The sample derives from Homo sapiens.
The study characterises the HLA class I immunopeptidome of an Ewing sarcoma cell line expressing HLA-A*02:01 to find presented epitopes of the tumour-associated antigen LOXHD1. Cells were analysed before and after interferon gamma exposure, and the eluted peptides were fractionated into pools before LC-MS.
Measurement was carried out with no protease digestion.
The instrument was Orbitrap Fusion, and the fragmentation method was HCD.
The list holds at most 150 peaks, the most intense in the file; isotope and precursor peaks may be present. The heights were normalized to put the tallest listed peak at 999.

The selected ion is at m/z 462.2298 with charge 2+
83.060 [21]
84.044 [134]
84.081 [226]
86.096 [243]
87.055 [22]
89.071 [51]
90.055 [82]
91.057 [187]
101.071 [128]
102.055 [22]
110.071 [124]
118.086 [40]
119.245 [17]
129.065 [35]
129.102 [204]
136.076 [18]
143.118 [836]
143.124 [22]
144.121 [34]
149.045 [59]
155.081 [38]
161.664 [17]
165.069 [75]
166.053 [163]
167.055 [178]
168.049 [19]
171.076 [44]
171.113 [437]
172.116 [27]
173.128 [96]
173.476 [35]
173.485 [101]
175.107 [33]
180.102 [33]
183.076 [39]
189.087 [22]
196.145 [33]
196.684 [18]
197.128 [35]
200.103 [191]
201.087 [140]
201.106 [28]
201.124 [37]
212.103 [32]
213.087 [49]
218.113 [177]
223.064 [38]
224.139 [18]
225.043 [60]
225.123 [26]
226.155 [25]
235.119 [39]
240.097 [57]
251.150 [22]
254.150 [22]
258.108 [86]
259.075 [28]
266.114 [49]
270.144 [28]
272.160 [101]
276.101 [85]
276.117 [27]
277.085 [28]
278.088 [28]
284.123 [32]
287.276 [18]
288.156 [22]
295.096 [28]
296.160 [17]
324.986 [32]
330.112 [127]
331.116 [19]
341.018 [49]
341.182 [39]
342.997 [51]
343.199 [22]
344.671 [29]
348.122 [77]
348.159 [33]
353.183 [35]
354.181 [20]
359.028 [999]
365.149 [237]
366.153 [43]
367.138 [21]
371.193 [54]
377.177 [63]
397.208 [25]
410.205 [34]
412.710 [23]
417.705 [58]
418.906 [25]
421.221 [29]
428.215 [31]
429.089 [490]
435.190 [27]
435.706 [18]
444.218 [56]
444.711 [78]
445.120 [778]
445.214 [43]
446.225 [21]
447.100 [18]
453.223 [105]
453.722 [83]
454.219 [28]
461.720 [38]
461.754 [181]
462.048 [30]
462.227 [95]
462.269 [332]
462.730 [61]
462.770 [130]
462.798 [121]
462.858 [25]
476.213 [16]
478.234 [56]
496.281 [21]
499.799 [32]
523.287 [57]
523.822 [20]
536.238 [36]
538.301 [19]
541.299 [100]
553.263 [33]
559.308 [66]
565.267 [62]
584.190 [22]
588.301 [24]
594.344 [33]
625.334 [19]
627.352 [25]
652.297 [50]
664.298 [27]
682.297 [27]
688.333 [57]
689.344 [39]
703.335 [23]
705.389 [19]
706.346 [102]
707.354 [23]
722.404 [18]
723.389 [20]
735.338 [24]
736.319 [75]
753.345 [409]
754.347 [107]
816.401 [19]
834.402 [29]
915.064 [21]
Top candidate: AVTSSIM(ox)QA [firm]
Modifications: oxidation on M7; Elemental formula: C37H66N10O15S; Monoisotopic mass: 922.4430 Da; Error: +2.2 ppm; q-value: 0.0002; Protein: Enhancer of mRNA-decapping protein 4 (EDC4, Q6P2E9); Protein's organism: Homo sapiens; Neutral mass: 922.445 Da
Annotated peaks: 143.118 is a2, 171.113 is b2, 753.345 is y7, 86.096 is Imm-L/I, 365.149 is y3, 200.103 is y2-H2O, 218.113 is y2, 201.087 is y2-NH3, 84.044 is Imm-Q-NH3, 101.071 is Imm-Q, 754.347 is y7 M+1, 453.223 is parent-H2O++, 706.346 is b7, 272.160 is b3, 541.299 is b6-H2O, 462.227 is parent++, 258.108 is int. TSS-H2O, 453.722 is parent-H2O++ M+1, 90.055 is y1, 348.122 is y3-NH3, 736.319 is y7-NH3, 559.308 is b6, 565.267 is y5, 462.730 is parent++ M+1, 688.333 is b7-H2O, 478.234 is y4, 652.297 is y6, 366.153 is y3 M+1, 341.182 is b4-H2O, 689.344 is y7-CH4SO, 144.121 is a2 M+1, 348.159 is int. SIM(ox), 428.215 is b5-H2O, 834.402 is b8, 270.144 is int. VTS-H2O, 454.219 is parent-H2O++ M+2, 201.106 is y2-H2O M+1, 276.117 is int. TSS, 172.116 is b2 M+1, 435.190 is int. SSIM(ox), 588.301 is y6-CH4SO, 735.338 is y7-H2O, 707.354 is b7 M+1, 254.150 is b3-H2O, 288.156 is int. VTS, 446.225 is b5